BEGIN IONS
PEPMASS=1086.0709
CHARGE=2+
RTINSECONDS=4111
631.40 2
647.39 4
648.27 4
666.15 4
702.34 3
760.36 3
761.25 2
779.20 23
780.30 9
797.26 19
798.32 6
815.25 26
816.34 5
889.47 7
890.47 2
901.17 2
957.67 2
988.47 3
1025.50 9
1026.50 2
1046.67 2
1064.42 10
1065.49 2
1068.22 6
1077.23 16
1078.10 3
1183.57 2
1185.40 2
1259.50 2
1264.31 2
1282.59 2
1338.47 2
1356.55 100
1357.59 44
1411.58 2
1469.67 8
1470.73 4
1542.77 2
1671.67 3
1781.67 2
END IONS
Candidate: EQLETTLPGLTVELQQM(ox)PK (firm)
Molecular formula: C94H159N23O33S
Theoretical neutral mass: 2170.1191 Da
Error: +3.7 ppm
Share of listed intensity explained: 74%
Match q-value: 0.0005
Source protein: Oligopeptide transport system substrate-binding protein (SAMN02745229_03056, A0A1M6B0Y4)
Protein positions: 426-444
Organism: Butyrivibrio fibrisolvens
Neutral mass: 2170.127 Da
Residues whose order the peaks leave open: E1-Q2, L3-E4, P8-T11, Q15-K19
Ions assigned: 647.39 -> y5 | 760.36 -> y6 | 889.47 -> y7 | 988.47 -> y8 | 1356.55 -> y12 | 1469.67 -> y13 | 1671.67 -> y15 | 957.67 -> y17^2 | 702.34 -> b6 | 815.25 -> b7 | 1183.57 -> b11 | 1282.59 -> b12 | 797.26 -> b7-H2O | 1064.42 -> b10-H2O | 1077.23 -> precursor-H2O^2 | 816.34 -> b7 M+1 | 890.47 -> y7 M+1 | 1357.59 -> y12 M+1 | 1470.73 -> y13 M+1

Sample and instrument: Conditions of this sample: medium: YCFA medium. The protein sample was treated with trypsin for digestion. Precursor fragmentation: CID. The fragment scans are low resolution (about ±0.5 m/z).